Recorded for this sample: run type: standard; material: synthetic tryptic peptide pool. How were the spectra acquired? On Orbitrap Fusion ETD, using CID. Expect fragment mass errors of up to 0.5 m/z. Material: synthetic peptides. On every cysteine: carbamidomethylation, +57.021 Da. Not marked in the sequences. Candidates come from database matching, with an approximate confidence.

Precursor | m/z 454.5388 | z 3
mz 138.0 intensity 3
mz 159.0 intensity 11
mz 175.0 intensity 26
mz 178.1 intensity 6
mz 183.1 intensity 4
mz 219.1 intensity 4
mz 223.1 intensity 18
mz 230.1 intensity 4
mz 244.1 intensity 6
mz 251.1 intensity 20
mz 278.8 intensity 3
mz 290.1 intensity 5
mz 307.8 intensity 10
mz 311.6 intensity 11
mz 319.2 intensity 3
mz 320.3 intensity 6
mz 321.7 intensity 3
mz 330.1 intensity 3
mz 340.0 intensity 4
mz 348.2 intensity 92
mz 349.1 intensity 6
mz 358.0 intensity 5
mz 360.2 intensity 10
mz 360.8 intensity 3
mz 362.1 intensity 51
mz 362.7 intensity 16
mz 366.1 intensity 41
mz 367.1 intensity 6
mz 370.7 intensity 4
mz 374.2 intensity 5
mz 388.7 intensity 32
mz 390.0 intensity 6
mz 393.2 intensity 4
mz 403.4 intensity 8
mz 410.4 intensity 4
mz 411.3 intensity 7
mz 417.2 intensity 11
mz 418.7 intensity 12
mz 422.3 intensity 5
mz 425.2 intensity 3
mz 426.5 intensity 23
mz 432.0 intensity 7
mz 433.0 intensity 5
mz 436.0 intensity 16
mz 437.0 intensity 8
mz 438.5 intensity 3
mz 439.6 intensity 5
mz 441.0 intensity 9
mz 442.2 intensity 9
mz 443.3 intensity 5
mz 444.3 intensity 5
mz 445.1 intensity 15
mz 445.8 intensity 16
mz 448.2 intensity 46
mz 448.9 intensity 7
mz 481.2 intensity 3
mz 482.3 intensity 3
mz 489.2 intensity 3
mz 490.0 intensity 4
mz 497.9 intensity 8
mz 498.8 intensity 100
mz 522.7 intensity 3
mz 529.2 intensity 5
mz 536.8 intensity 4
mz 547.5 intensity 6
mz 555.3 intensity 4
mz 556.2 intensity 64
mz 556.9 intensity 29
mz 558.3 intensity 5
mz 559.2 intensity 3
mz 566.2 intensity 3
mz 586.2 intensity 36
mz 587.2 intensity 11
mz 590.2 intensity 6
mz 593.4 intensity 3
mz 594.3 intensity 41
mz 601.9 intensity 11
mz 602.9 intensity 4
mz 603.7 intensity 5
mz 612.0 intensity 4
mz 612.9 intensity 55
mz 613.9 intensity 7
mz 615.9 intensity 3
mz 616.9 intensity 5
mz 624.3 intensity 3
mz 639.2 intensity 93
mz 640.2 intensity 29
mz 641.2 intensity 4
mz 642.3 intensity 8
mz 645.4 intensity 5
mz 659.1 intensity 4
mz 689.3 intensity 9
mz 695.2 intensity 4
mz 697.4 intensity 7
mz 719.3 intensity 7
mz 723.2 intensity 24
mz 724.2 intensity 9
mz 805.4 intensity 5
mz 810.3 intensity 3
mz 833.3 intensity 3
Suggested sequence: HIDYGHWYDR
Match probability: 0.65
Lower-ranked matches: HLDYGHWYDR 0.35
Mass alone cannot separate the I and L versions.
Interpreted peaks for the leading candidate:
imm. W	159.0
y1	175.0
a2	223.1
b2	251.1
y2	290.1
b3-H2O	348.2
b6 2+	362.1
b3	366.1
b3 iso1	367.1
y5 2+	388.7
y6 2+	417.2
y3-NH3	436.0
y7 2+	498.8
b4	529.2
y8 2+	556.2
b5	586.2
b5 iso1	587.2
b9 2+	594.3
y9 2+	612.9
y4	639.2
y4 iso1	640.2
b6	723.2
b6 iso1	724.2
y6	833.3